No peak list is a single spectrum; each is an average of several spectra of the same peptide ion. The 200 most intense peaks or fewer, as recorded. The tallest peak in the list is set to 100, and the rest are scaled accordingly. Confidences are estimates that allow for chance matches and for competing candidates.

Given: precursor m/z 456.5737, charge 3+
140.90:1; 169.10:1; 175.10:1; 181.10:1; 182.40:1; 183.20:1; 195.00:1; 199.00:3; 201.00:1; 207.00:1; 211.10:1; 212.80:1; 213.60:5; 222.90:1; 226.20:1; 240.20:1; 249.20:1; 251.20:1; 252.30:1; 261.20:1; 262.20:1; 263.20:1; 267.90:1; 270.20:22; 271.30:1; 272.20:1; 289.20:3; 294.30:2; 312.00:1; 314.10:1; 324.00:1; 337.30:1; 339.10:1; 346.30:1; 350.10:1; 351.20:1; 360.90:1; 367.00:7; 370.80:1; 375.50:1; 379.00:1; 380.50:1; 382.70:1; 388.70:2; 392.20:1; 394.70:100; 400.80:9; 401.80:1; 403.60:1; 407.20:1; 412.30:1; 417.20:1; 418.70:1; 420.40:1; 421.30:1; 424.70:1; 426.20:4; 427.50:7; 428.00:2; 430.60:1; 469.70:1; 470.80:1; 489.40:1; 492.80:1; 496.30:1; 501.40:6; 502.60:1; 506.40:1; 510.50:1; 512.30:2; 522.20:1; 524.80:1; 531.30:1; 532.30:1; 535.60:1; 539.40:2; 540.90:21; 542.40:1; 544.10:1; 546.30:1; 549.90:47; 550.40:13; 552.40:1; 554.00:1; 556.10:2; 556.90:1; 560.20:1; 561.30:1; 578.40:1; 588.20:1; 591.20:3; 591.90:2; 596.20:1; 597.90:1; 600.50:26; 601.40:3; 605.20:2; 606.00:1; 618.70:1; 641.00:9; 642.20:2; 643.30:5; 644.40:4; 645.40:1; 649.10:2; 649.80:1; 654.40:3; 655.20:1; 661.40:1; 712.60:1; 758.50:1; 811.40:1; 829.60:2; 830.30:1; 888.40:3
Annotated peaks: 213.60 y3++ | 270.20 b3 | 289.20 y2 | 394.70 y10-H2O+++ | 400.80 y10+++ | 426.20 y3 | 501.40 y8++ | 539.40 y4 | 549.90 y9++ | 600.50 y10++ | 654.40 y5 | 888.40 y7
Putative peptide: APTPLSFDIHNR
ID confidence: very high
Modifications: none | Monoisotopic mass: 1366.6993 Da | Matched intensity: 60% | Order not shown by the fragments: A1-P2, S6-F7, N11-R12

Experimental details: The biological source of the sample is Schizosaccharomyces pombe. Peptides were fragmented with CID. Low-resolution MS/MS; allow 0.5 m/z on fragment masses.